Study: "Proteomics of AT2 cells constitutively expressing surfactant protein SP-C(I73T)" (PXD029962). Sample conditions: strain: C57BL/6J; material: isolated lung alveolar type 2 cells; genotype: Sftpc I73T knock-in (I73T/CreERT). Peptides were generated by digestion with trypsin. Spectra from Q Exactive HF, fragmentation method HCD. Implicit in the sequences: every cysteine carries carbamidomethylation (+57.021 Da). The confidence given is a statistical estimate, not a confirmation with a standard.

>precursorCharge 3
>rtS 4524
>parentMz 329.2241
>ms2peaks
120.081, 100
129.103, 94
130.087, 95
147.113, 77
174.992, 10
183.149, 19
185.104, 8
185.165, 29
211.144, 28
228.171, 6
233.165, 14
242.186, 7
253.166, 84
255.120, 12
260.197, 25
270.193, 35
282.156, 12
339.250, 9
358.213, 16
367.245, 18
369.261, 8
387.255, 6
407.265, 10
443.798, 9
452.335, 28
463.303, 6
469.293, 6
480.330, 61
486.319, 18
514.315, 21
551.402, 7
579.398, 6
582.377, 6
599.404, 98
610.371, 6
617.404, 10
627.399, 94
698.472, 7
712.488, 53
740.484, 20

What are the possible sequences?
VIRPLFLK (confident, 99%)

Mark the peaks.
120.081 [Imm-F] | 129.103 [y1-H2O] | 130.087 [y1-NH3] | 147.113 [y1] | 185.165 [a2] | 242.186 [y2-H2O] | 260.197 [y2] | 358.213 [int(PLF)] | 367.245 [int(IRP)] | 369.261 [b3] | 387.255 [y6 2+] | 407.265 [y3] | 443.798 [y7 2+] | 480.330 [int(IRPL)] | 514.315 [int(RPLF)] | 551.402 [a5] | 579.398 [b5] | 617.404 [y5]

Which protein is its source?
Receptor expression-enhancing protein 6 (Reep6, Q9JM62), residues 139 to 146.

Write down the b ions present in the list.
b3 and b5.

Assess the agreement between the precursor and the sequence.
Expected m/z 329.2234; deviation +2.1 ppm.

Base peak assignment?
m/z 120.081 is due to Imm-F, that is, the immonium ion of phenylalanine.